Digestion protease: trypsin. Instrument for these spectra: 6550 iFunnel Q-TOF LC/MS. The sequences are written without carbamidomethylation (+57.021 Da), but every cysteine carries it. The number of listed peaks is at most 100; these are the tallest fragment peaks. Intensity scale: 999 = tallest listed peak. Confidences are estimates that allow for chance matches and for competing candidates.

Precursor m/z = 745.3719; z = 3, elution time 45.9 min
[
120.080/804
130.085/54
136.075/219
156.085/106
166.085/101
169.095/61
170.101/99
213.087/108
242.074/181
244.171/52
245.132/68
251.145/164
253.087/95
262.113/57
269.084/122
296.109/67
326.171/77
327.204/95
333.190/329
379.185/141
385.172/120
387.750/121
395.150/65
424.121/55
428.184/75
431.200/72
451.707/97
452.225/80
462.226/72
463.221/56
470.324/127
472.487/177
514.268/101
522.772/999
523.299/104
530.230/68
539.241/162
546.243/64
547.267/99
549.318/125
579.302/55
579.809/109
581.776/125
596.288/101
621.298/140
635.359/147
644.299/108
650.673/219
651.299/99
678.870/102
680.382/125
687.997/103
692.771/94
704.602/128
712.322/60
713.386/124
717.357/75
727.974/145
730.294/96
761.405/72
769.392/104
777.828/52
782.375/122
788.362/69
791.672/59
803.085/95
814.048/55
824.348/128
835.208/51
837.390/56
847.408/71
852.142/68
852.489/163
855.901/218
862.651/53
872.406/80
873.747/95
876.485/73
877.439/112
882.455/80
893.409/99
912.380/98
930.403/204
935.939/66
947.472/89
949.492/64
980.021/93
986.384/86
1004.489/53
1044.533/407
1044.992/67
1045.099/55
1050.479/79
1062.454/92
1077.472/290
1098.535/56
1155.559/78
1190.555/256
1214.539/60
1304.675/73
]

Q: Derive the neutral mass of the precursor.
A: A neutral mass of 2233.094 Da follows from (m/z − 1.00728) × 3.

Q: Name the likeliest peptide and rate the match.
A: DGFWSHSIFLPADTVVEWK (0.99)

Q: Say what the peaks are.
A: imm(F) 120.080, y1-NH3 130.085, y2 333.190, int(PADT) 385.172, y3 462.226, y9-NH3^2 514.268, y9^2 522.772, b9-H2O^2 530.230, b9^2 539.241, y10^2 579.302, b11^2 644.299, b6 730.294, y6 761.405, b15^2 837.390, b8-H2O 912.380, b8 930.403, y8 947.472, y16-NH3^2 949.492, y9 1044.533, b9 1077.472, b10 1190.555, y11 1304.675

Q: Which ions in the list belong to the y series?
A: y2, y3, y6, y8, y9, y10 and y11.

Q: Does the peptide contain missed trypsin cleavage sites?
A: No.

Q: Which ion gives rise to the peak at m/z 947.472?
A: m/z 947.472 is labelled y8, which refers to the last 8 residues (ADTVVEWK), charge 1+.

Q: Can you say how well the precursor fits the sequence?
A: Referenced to the computed m/z of 745.3687, the error is +4.2 ppm.